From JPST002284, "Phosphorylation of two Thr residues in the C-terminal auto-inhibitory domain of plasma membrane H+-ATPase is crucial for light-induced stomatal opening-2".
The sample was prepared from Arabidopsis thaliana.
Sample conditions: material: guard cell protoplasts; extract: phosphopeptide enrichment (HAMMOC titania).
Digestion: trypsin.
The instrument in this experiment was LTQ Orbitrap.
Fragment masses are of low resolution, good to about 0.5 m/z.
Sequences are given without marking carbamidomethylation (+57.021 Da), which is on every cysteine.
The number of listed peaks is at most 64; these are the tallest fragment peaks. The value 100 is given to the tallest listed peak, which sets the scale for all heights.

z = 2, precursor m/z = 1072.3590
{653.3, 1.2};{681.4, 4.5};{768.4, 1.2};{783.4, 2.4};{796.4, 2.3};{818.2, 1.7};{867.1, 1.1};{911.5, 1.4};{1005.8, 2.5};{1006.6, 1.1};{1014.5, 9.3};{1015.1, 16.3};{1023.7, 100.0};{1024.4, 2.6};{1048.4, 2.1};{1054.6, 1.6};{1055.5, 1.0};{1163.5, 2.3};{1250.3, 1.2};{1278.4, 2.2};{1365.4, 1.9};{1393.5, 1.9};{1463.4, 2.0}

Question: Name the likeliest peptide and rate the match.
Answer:
1) [Gln->pyro-Glu]-QGNES[Phospho]GDDDDHDDGNYTAR	near certain

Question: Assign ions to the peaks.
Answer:
653.3,b7-H3PO4
681.4,y6
768.4,b8-H3PO4
783.4,y14^2
796.4,y7
1023.7,precursor-H3PO4^2
1048.4,y9
1163.5,y10
1278.4,y11
1365.4,b13-H3PO4
1463.4,b13